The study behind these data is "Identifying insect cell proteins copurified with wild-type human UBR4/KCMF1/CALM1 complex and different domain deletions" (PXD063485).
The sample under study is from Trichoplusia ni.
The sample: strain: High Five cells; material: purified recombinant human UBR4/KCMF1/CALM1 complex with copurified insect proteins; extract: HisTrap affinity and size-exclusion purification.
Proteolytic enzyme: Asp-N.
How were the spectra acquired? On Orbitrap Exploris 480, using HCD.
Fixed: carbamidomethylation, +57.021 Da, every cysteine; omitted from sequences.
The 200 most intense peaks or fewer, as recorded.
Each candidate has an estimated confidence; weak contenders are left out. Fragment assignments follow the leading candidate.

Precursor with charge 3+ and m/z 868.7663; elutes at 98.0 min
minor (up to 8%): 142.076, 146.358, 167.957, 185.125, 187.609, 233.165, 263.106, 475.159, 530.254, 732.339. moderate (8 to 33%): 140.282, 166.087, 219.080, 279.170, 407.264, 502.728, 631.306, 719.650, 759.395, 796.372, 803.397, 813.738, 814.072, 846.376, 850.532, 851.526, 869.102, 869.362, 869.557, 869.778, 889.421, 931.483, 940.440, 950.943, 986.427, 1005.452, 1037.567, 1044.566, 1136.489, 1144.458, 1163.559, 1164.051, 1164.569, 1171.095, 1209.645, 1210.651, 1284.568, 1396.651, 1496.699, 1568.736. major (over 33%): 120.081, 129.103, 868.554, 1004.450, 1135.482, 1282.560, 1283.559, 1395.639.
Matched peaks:
ion	m/z
b11+	1282.560
immonium F	120.081
b10+	1135.482
b11+ isotope	1283.559
b12+	1395.639
b9+	1004.450
b10+ isotope	1136.489
y11+	1209.645
y9+	1037.567
a2+	219.080
b12+ isotope	1396.651
y11+ isotope	1210.651
y2+	279.170
y3+	407.264
b13+	1496.699
b9+ isotope	1005.452
b21++	1163.559
b9++	502.728
b11+ 2nd isotope	1284.568
b21++ isotope	1164.051
y1+	166.087
b17-H2O++	940.440
b9-H2O+	986.427
b7+	846.376
y21-NH3++	1171.095
Ranked matches:
1) DMQLSRDGTMFITASKDQTAKLF [0.90]
PTMs: none
Error: +1.8 ppm
Organism: Trichoplusia ni
Precursor neutral mass: 2603.277 Da
Residues the ladder does not order: D1-D7, G8-T9, S15-A20